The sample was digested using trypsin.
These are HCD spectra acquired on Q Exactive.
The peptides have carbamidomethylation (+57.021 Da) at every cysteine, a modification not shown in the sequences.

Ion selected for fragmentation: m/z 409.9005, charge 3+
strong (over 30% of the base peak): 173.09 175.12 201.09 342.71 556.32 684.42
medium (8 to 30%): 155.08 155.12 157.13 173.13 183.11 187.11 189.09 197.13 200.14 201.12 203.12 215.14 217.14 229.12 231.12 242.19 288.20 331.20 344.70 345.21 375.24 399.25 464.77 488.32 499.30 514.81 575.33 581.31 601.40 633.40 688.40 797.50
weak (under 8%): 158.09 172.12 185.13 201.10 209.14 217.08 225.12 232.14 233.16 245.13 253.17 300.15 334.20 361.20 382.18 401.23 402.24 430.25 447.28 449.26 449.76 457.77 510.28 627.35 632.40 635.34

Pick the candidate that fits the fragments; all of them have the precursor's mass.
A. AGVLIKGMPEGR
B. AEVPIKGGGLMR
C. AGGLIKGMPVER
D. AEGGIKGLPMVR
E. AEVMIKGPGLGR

E, i.e. AEVMIKGPGLGR.

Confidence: 0.99
Fragment ions: [(175.12, "y1"), (232.14, "y2"), (402.24, "y4"), (499.30, "y5"), (556.32, "y6"), (684.42, "y7"), (342.71, "y7++"), (797.50, "y8"), (399.25, "y8++"), (464.77, "y9++"), (201.09, "b2"), (300.15, "b3"), (158.09, "y1-NH3"), (334.20, "y7-NH3++"), (173.09, "a2"), (155.08, "int(GP)"), (201.12, "int(EV-CO)"), (203.12, "int(VM-CO)"), (217.14, "int(MI-CO)"), (229.12, "int(EV)"), (231.12, "int(VM)"), (242.19, "int(IK)"), (245.13, "int(MI)"), (430.25, "int(MIKG)")]